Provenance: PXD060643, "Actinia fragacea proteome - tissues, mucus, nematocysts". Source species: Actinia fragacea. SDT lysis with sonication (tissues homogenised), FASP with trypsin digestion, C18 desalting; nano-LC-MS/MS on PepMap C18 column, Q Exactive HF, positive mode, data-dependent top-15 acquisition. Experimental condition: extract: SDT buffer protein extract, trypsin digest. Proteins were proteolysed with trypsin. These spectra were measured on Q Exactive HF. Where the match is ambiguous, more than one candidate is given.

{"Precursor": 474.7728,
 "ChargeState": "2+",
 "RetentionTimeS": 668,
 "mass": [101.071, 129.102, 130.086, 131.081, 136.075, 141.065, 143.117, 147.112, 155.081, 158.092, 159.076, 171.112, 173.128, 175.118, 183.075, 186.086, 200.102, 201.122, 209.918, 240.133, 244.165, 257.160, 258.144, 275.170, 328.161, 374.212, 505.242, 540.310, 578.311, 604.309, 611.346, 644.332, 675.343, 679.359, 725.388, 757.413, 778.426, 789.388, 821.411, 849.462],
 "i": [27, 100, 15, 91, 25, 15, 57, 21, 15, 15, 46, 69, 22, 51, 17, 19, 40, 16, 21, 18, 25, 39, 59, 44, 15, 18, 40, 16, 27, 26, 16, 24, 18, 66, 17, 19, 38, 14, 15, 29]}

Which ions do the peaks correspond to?
y1 at 147.112, y6 at 578.311, y7 at 679.359, y8 at 778.426, y9 at 849.462, b2 at 171.112, y1-H2O at 129.102, y1-NH3 at 130.086, y2-NH3 at 201.122, a2 at 143.117

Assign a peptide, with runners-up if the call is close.
1) VAVTSTTAAK | secure

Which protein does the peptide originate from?
dihydropyrimidinase (LOC116307765, A0A6P8JAU8, Actinia tenebrosa), residues 375 to 384.

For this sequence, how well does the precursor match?
Theoretical m/z = 474.7717, thus error = +2.4 ppm.